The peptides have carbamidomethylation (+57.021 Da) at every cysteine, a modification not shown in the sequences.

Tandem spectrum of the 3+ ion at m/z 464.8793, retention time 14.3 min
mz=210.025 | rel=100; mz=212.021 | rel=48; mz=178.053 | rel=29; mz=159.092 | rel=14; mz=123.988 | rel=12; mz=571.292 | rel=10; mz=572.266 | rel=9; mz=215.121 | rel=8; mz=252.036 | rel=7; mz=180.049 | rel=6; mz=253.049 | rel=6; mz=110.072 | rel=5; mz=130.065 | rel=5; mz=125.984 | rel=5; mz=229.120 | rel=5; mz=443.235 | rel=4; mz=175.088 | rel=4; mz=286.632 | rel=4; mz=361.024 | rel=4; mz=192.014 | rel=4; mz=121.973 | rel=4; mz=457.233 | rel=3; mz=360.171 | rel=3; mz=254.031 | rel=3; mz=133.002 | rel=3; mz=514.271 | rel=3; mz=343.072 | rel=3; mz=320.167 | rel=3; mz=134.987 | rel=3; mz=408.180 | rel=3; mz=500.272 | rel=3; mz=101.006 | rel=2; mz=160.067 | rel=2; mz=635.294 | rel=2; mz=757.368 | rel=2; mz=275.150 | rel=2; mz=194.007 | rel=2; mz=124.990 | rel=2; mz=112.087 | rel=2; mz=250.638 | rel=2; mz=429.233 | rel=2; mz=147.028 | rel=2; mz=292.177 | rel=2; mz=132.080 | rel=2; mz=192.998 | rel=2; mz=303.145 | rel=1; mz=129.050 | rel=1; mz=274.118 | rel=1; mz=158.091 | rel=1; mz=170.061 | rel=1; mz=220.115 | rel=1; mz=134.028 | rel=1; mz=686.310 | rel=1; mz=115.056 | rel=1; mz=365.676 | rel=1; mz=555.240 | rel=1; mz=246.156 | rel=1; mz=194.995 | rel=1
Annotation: 246.156 y2 | 635.294 y6 | 320.167 b2 | 457.233 b3 | 229.120 b3^2 | 572.266 b4 | 286.632 b4^2 | 408.180 b6^2 | 158.091 y1-17 | 443.235 y4-64 | 514.271 y5-64 | 571.292 y6-64 | 303.145 b2-17 | 220.115 b3-18^2 | 555.240 b4-17 | 292.177 a2 | 429.233 a3 | 110.072 imm H | 112.087 imm R-17 | 159.092 imm W
Rank 1: RYHDWGAM[Oxidation]NAR
Certainty: 0.99
Mods: oxidation on M8 | Chemical formula: C59H85N21O17S | Error: +0.6 ppm | Observed mass: 1391.616 Da

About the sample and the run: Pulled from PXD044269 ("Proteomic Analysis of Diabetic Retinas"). Derived from Mus musculus. Sample conditions: strain: C57BL/6J; material: retina; extract: global proteome (no glycan enrichment). Digested with trypsin. Instrument for these spectra: LTQ Orbitrap Velos.